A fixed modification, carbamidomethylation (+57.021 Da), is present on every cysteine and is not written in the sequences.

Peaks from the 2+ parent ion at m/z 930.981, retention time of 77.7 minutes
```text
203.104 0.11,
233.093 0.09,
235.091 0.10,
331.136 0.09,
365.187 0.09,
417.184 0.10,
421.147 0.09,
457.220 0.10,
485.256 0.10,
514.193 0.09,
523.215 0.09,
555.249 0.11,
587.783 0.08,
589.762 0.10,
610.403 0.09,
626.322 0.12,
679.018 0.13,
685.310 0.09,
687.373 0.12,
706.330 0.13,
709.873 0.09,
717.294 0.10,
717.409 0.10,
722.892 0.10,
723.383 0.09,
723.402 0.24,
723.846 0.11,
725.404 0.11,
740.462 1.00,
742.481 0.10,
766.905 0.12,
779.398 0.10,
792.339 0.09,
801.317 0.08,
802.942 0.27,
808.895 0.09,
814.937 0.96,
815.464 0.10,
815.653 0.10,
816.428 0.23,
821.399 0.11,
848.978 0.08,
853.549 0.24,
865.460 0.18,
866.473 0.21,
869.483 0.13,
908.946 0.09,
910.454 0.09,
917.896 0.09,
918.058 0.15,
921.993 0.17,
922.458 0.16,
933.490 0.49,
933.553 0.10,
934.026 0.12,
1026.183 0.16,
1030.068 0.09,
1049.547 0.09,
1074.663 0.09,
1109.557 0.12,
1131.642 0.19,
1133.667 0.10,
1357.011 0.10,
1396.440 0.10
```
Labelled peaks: {"740.462": "y7+", "853.549": "y8+ +I", "1131.642": "y10+ +MF", "722.892": "y13++ +PSE", "814.937": "y15++ +PS", "865.460": "y16++ +T", "233.093": "b2+ +MT", "417.184": "b4+ +PS", "921.993": "prec-H2O++", "922.458": "prec-NH3++"}
Proposed sequence: MTPSPSEMFIPANVVLK
Confidence: 0.80

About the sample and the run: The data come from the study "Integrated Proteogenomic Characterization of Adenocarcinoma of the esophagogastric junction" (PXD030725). Organism(s): Homo sapiens. Sample conditions: material: esophagogastric junction tissue. Peptides were generated by digestion with trypsin. Instrument for these spectra: autoflex.